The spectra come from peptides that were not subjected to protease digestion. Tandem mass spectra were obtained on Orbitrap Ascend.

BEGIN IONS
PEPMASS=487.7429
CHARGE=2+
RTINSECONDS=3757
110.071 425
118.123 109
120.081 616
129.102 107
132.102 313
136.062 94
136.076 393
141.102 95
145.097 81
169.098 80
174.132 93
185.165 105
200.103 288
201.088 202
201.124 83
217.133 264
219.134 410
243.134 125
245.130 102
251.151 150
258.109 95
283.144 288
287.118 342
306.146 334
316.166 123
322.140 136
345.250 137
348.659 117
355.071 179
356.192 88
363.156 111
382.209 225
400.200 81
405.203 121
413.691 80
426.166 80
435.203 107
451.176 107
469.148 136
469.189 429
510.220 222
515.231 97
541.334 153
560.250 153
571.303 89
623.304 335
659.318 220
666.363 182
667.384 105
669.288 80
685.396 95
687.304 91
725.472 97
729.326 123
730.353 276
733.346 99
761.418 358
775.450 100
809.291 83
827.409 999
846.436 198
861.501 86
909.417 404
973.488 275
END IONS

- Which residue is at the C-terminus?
  Leucine or isoleucine (L/I).

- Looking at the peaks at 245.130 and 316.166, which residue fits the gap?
  The peaks are 71.036 apart, matching alanine (A) with residue mass 71.037.

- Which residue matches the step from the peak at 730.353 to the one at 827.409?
  A difference of 97.056 is observed; it matches proline (P), residue mass 97.053.

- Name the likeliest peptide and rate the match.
    FPAVGM[Oxidation]HSL | firm

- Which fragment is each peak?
  y1: 132.102
y2: 219.134
y3: 356.192
y5: 560.250
y6: 659.318
y7: 730.353
y8: 827.409
b2: 245.130
b3: 316.166
y2-H2O: 201.124
y8-H2O 2+: 405.203
a2: 217.133
immonium H: 110.071
immonium F: 120.081